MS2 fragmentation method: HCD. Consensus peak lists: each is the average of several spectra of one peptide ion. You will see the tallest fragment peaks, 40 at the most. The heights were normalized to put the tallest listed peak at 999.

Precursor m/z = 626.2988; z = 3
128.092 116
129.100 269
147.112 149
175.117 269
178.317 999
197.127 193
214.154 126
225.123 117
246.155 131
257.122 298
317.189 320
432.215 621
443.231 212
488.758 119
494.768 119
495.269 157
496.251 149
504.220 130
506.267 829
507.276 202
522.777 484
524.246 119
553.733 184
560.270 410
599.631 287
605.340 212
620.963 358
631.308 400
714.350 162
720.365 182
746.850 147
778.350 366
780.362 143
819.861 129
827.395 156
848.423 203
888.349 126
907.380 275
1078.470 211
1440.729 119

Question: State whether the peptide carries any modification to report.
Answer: Yes, report oxidation on M14 and deamidation on N17.

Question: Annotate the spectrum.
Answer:
175.117 → y1
246.155 → y2
317.189 → y3
432.215 → y4
560.270 → y5
631.308 → y6
778.350 → y7
907.380 → y8
746.850 → y15++
257.122 → b3
714.350 → y7-CH4SO
524.246 → b7-NH3

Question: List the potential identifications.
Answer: AANAGGVATSGLEM(+15.99)AQN(+0.98)AAR, probability 0.99

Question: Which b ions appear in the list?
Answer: b3.